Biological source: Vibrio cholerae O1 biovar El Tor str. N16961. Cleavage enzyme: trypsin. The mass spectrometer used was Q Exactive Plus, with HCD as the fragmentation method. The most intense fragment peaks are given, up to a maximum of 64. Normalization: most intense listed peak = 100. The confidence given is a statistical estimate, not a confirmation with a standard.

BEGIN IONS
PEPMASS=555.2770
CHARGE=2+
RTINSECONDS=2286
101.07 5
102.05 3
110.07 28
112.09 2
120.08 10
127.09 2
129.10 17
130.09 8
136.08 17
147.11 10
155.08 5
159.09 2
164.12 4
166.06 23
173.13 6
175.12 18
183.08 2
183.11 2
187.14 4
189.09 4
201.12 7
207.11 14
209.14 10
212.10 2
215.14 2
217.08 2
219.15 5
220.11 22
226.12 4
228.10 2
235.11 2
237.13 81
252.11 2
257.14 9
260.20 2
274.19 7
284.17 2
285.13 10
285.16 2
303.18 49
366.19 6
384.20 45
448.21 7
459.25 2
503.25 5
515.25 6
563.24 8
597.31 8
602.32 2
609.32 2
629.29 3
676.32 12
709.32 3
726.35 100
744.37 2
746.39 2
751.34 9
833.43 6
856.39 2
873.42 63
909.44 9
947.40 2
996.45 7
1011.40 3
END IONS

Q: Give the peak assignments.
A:
m/z 175.12: y1
m/z 303.18: y2
m/z 515.25: y4
m/z 629.29: y5
m/z 726.35: y6
m/z 873.42: y7
m/z 237.13: b2
m/z 384.20: b3
m/z 285.16: y2-H2O
m/z 709.32: y6-NH3
m/z 856.39: y7-NH3
m/z 366.19: b3-H2O
m/z 209.14: a2
m/z 212.10: internal PN
m/z 257.14: internal HF-CO
m/z 285.13: internal HF
m/z 101.07: Imm-Q
m/z 110.07: Imm-H
m/z 112.09: Imm-R-NH3
m/z 120.08: Imm-F

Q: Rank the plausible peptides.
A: VHFPNPDQR [99%]

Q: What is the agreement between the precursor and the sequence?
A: From the calculated m/z, 555.2780, an error of -1.8 ppm follows.